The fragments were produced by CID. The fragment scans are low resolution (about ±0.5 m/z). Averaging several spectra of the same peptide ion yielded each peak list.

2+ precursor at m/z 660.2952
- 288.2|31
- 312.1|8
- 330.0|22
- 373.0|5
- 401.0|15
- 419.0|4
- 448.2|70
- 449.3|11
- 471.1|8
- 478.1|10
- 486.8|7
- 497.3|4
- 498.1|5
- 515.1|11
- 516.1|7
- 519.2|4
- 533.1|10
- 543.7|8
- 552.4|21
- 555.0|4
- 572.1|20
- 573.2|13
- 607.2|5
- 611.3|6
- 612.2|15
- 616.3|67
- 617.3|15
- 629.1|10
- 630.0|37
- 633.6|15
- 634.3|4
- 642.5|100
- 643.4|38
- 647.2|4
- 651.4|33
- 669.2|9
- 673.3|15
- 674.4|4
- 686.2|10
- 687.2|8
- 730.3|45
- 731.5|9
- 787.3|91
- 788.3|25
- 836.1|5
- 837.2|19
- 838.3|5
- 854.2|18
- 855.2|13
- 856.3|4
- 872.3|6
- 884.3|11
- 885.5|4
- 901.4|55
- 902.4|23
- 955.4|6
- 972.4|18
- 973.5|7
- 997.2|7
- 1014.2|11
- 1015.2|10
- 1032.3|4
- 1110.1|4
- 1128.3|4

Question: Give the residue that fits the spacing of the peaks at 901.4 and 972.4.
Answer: The two peaks differ by 71.0; this matches alanine (A), residue mass 71.0.

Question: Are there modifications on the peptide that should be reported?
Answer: Yes. Present: carbamidomethylation on C11.

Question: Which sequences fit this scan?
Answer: ESMANGGGPAC(cam)LR - 0.99

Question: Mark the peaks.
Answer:
| m/z | ion |
|---|---|
| 288.2 | y2 |
| 330.0 | b3-18 |
| 419.0 | b4 |
| 448.2 | y3 |
| 449.3 | y3 iso1 |
| 486.8 | y10^2 |
| 515.1 | b5-18 |
| 519.2 | y4 |
| 533.1 | b5 |
| 552.4 | y11^2 |
| 572.1 | b6-18 |
| 616.3 | y5 |
| 617.3 | y5 iso1 |
| 629.1 | b7-18 |
| 647.2 | b7 |
| 651.4 | precursor-18^2 |
| 673.3 | y6 |
| 674.4 | y6 iso1 |
| 686.2 | b8-18 |
| 730.3 | y7 |
| 787.3 | y8 |
| 788.3 | y8 iso1 |
| 872.3 | b10 |
| 901.4 | y9 |
| 902.4 | y9 iso1 |
| 955.4 | y10-17 |
| 972.4 | y10 |
| 973.5 | y10 iso1 |
| 1032.3 | b11 |

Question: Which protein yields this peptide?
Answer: N-succinylarginine dihydrolase (astB, P76216), residues 355 to 367.

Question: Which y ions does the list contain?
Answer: y2, y3, y4, y5, y6, y7, y8, y9, y10 and y11.

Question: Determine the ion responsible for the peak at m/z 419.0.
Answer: m/z 419.0 is b4: the first 4 residues (ESMA), charge 1+.

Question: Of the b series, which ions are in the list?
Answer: b4, b5, b7, b10 and b11.